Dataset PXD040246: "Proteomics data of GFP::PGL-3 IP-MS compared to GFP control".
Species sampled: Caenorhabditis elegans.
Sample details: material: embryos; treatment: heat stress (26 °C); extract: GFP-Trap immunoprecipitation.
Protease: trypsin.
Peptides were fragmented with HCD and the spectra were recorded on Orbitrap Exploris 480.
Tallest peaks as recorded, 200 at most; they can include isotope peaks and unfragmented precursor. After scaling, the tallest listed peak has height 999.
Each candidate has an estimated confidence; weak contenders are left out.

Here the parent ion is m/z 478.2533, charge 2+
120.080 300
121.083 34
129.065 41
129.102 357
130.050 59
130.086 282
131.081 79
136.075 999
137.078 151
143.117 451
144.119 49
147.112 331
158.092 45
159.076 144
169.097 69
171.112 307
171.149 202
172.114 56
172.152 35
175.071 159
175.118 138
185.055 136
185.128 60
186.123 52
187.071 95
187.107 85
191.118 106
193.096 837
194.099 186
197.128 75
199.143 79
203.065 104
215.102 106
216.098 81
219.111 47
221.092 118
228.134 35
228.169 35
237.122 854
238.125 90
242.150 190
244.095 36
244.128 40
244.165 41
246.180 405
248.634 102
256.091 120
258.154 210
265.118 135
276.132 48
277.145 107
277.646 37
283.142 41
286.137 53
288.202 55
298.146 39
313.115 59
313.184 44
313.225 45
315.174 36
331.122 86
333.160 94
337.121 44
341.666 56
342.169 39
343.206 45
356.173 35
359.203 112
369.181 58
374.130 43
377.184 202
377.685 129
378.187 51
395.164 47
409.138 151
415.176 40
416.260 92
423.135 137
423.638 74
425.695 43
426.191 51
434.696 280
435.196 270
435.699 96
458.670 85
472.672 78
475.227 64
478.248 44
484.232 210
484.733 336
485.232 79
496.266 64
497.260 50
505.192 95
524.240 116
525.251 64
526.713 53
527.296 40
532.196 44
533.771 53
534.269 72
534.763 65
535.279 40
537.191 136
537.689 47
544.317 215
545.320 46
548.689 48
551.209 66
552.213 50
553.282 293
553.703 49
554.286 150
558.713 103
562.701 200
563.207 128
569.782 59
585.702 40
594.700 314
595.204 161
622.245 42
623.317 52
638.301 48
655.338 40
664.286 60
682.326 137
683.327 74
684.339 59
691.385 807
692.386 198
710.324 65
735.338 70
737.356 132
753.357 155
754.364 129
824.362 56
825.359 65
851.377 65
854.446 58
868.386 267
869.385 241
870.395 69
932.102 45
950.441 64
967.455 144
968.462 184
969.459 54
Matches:
- TYFQQIR, 98%
PTMs: none; Elemental formula: C44H66N12O12; Theoretical neutral mass: 954.4923 Da; Precursor mass error: -0.3 ppm; Backbone bonds with an ion: 6 of 6; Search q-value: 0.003; Species: Caenorhabditis elegans; Observed mass: 954.492 Da; Residues the ladder does not order: none
Ions assigned: 120.080 -> imm F | 121.083 -> imm F isotope | 136.075 -> imm Y | 137.078 -> imm Y isotope | 158.092 -> y(1)-NH3 | 175.118 -> y(1) | 237.122 -> a(2) | 238.125 -> a(2) isotope | 265.118 -> b(2) | 288.202 -> y(2) | 416.260 -> y(3) | 478.248 -> parent^2 | 527.296 -> y(4)-NH3 | 544.317 -> y(4) | 545.320 -> y(4) isotope | 691.385 -> y(5) | 692.386 -> y(5) isotope | 854.446 -> y(6)